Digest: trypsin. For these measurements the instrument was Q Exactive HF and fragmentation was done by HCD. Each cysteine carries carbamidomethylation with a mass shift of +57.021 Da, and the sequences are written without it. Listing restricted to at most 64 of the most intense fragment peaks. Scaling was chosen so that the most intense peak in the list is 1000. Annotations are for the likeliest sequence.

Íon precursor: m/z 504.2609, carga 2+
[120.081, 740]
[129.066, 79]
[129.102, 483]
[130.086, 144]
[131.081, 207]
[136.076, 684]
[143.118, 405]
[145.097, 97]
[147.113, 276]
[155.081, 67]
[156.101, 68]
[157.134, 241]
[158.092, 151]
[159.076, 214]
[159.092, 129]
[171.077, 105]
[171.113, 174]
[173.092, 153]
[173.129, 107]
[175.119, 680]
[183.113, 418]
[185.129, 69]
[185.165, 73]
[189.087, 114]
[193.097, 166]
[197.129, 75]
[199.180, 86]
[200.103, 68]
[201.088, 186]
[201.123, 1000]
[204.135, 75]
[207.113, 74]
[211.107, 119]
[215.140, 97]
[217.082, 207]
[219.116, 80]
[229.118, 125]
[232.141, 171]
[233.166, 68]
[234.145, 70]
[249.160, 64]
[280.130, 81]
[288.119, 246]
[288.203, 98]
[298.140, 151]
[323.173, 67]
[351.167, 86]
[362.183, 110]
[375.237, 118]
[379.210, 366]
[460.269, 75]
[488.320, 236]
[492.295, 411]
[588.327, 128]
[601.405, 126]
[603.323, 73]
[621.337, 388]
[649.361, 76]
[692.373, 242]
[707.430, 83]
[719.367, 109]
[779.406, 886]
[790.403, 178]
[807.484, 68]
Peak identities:
ion	m/z
imm. F	120.081
int(SA-CO)	131.081
y1-NH3	158.092
int(SA)	159.076
int(AE-CO)	173.092
y1	175.119
int(AE)	201.088
a2	201.123
b2-H2O	211.107
b2	229.118
y2	232.141
int(SAE)	288.119
b3-H2O	298.140
y3-NH3	362.183
y3	379.210
y4	492.295
y5-H2O	603.323
y5	621.337
y6	692.373
y7	779.406
Candidates:
  EVSAEIFGR (secure)
Calculated monoisotopic mass: 1006.5084 Da
Mass error: -1.1 ppm
Intensity explained: 51%
Bonds covered: 7 of 8
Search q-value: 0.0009
Observed mass: 1006.507 Da